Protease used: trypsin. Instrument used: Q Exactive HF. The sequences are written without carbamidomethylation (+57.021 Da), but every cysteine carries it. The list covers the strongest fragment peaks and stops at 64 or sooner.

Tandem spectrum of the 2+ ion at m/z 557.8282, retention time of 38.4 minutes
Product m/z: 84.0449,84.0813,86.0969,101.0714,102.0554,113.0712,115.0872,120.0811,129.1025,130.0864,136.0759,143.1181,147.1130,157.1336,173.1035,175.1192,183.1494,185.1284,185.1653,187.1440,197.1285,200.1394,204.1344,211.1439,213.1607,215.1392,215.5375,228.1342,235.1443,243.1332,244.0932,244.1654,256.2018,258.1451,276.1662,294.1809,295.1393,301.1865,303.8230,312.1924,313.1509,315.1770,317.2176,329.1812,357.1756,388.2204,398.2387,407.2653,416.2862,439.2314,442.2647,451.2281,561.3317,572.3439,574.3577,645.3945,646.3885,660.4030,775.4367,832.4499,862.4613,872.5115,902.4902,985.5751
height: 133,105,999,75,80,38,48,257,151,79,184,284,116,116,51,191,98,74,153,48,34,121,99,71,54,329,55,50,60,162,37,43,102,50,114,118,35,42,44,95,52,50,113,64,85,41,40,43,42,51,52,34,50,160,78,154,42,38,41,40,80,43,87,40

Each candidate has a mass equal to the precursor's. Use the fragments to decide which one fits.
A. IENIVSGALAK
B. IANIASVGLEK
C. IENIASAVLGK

The answer is C, IENIASAVLGK. Matched b and y ions per candidate: 5 for A, 2 for B and 10 for C.

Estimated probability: 99%
Peak assignments:
84.0449,Imm-E-H2O
84.0813,Imm-K-NH3
86.0969,Imm-L/I
102.0554,Imm-E
129.1025,y1-H2O
130.0864,y1-NH3
147.1130,y1
204.1344,y2
215.1392,a2
243.1332,b2
244.1654,y5^2
258.1451,internal SAV
317.2176,y3
329.1812,a3
357.1756,b3
416.2862,y4
574.3577,y6
645.3945,y7
872.5115,y9